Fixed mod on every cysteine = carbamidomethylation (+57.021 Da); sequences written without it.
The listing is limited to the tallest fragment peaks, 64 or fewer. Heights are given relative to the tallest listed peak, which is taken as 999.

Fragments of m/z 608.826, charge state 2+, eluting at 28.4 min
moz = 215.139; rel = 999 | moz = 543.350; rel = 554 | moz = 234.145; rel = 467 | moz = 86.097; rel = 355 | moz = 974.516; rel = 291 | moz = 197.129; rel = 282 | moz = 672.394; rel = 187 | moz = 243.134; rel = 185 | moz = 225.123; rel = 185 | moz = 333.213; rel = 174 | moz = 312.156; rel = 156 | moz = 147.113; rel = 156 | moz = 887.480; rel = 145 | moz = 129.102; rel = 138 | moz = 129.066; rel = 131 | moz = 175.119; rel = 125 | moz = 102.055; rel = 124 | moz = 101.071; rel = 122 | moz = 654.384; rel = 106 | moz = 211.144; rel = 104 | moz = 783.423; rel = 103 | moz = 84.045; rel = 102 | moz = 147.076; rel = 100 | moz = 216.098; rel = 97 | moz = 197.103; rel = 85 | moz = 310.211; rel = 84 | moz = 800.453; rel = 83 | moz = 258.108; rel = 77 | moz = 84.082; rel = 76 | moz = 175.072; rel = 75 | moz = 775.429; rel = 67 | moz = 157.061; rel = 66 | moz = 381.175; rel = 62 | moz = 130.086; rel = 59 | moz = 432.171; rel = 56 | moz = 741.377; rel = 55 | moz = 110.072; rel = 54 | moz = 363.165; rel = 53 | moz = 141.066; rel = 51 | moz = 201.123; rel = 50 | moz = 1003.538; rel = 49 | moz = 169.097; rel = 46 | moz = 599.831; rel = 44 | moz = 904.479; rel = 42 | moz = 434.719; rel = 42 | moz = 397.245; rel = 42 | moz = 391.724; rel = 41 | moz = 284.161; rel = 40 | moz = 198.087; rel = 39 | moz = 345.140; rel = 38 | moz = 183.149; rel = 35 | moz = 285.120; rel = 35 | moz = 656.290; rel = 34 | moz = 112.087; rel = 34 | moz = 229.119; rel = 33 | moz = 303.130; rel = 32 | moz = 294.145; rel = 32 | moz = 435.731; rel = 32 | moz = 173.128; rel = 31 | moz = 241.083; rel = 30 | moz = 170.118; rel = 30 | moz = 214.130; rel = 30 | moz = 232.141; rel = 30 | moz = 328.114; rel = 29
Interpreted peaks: y1 (147.113); y2 (234.145); y3 (333.213); y5 (543.350); y6 (672.394); y7 (800.453); y8 (887.480); y9 (974.516); b2 (243.134); y1-H2O (129.102); y1-NH3 (130.086); y6-H2O (654.384); y7-NH3 (783.423); y7-H2O++ (391.724); y8-NH3++ (435.731); b2-H2O (225.123); b3-H2O (312.156); b6-H2O (656.290); a1 (102.055); a2 (215.139); int. SS-CO (147.076); int. SS-H2O (157.061); int. LS-CO (173.128); int. SS (175.072); int. PL-CO (183.149); int. SQ-H2O (198.087); int. LS (201.123); int. PL (211.144); int. SQ (216.098); int. QE (258.108); int. SSQ-H2O (285.120); int. SSQ (303.130); int. PLV (310.211); int. SQE (345.140); int. PLVS (397.245); int. SSQE (432.171); Imm-E-H2O (84.045); Imm-K-NH3 (84.082); Imm-L/I (86.097); Imm-Q (101.071)
Proposed peptide: ELSSQEPLVSK (near certain, 99%)
PTMs: none
Theoretical neutral mass: 1215.6347 Da
Share of listed intensity explained: 80%
Bond coverage: 8 of 10
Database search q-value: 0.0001
Protein: YicC family protein (MXAN_4706, Q1D3A5)
Residues: 41-51
Neutral mass: 1215.637 Da
Residues whose order the peaks leave open: E1-L2, P7-L8

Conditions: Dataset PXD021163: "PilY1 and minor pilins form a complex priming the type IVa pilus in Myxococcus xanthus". Biological source: Myxococcus xanthus DK 1622. Recorded for this sample: strain: DK1622 derivative. The protease here was trypsin. The mass spectrometer used for acquisition was Q Exactive.